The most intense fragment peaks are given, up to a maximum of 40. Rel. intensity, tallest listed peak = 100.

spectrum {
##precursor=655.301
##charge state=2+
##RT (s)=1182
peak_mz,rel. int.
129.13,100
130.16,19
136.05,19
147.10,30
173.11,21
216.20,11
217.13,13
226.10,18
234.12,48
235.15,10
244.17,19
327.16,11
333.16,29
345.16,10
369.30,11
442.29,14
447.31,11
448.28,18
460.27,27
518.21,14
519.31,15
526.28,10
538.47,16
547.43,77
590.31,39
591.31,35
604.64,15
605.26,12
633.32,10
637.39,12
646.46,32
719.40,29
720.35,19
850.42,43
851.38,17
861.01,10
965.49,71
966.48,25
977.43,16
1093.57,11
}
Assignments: 147.10: y1 +K, 234.12: y2 +S, 333.16: y3 +V, 448.28: y4 +D, 519.31: y5 +A, 590.31: y6 +A, 719.40: y7 +E, 850.42: y8 +M, 965.49: y9 +D, 1093.57: y10 +K, 547.43: y10^2, 217.13: b2 +TD, 345.16: b3 +K, 460.27: b4 +D, 720.35: b6 +ME, 977.43: b9 +AAD, 129.13: y1-18, 216.20: y2-18, 327.16: b3-18, 442.29: b4-18, 646.46: p-18^2, 851.38: y8 M+1, 966.48: y9 M+1
Best match: TDKDMEAADVSK
Conf.: firm
PTMs: none; Chemical formula: C52H88N14O23S; Calculated monoisotopic mass: 1308.5867 Da; Share of listed intensity explained: 73%; Cleavages seen: 10 of 11; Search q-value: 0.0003; Protein: SLH domain-containing protein (Ccel_3398, B8I1Q1); Protein positions: 77-88; Species: Ruminiclostridium cellulolyticum; Neutral mass: 1308.587 Da; Order not shown by the fragments: T1-D2

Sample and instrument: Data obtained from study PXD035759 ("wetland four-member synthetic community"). Recorded for this sample: organism: Ruminiclostridium cellulolyticum + Desulfovibrio vulgaris + Methanospirillum hungatei + Methanosaeta concilii; strain: H10 + Hildenborough + JF-1 + GP6; material: cells (quad-culture cell pellet); medium: modified VM medium with 10 g/L cellulose. The digest was prepared with trypsin. Note that the data were acquired on LTQ Orbitrap Elite with HCD fragmentation. Fragment tolerance: 0.5 m/z.